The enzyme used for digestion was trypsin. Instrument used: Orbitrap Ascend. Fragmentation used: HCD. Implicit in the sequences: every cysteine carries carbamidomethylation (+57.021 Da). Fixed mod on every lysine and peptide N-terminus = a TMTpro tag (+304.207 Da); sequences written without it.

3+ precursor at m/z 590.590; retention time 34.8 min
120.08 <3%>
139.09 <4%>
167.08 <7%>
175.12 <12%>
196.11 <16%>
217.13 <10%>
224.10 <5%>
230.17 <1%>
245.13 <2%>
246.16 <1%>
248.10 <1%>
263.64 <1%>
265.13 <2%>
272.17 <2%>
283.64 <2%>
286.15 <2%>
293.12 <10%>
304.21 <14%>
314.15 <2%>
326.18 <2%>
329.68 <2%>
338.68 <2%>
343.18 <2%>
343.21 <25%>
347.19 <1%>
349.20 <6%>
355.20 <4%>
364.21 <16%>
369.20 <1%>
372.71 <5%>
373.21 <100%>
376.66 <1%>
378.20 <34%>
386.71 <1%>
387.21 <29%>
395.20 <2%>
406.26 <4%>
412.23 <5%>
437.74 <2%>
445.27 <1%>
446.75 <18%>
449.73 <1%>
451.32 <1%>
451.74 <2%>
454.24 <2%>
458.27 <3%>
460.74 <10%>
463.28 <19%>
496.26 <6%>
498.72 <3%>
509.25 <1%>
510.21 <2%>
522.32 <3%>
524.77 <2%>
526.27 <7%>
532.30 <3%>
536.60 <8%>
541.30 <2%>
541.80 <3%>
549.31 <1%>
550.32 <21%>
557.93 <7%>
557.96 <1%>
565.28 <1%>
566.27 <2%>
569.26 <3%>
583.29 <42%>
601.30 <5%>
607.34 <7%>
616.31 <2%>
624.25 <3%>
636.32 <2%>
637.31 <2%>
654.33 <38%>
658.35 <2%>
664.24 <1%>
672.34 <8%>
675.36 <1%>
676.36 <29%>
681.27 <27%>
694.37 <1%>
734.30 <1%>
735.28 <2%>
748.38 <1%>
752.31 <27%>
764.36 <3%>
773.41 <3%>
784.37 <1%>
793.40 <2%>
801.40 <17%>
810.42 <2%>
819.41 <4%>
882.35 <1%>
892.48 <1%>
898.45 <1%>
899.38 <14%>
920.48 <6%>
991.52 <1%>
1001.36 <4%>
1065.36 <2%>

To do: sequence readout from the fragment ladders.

From precursor m/z 590.590 and charge 3+, the neutral mass comes to 1768.748 Da.

Reading the y ions from the C-terminus, with water plus a proton (19.018) as the start:
y1 175.12: +156.10 = R
y2 246.16: +71.04 = A
y3 343.21: +97.05 = P
y4 510.21: +167.00 = S(+79.97)
y5 624.25: +114.04 = N
y6 681.27: +57.02 = G
y7 752.31: +71.04 = A
y8 899.38: +147.07 = F
Final y -> MH+: 870.38 = residues not identified by this step

b fragments, read from the N-terminus, starting with one proton (1.007):
b1 406.26: +405.25 = T with the terminal +304.21
b2 463.28: +57.02 = G
b3 550.32: +87.04 = S
b4 607.34: +57.02 = G

The complement of y 899.38 lies 264.04 from b 607.34: residues not identified by this step

Reading, N- to C-terminus: TGSG[264.04]FAGNS(+79.97)PAR (unresolved stretches are given as masses).

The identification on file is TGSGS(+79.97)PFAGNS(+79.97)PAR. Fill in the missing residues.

264.04 Da is S(+79.97)P, whose residues add up to 264.051.
Its calculated mass is 1768.751 Da, and the precursor gives 1768.748.

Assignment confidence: 99%
Peaks accounted for:
120.08 immonium F
175.12 y1
217.13 PF-CO internal
245.13 PF internal
246.16 y2
263.64 y5-H3PO4++
326.18 y3-NH3
343.21 y3
376.66 y7++
406.26 b1
412.23 y4-H3PO4
445.27 b2-H2O
449.73 y9-H3PO4++
463.28 b2
498.72 y9++
510.21 y4
522.32 a3
526.27 y5-H3PO4
532.30 b3-H2O
550.32 b3
557.93 precursor-H3PO4+++
583.29 y6-H3PO4
607.34 b4
624.25 y5
654.33 y7-H3PO4
664.24 y6-NH3
676.36 b5-H3PO4
681.27 y6
734.30 y7-H2O
735.28 y7-NH3
752.31 y7
773.41 b6-H3PO4
801.40 y8-H3PO4
882.35 y8-NH3
898.45 y9-H3PO4
899.38 y8
920.48 b7-H3PO4
991.52 b8-H3PO4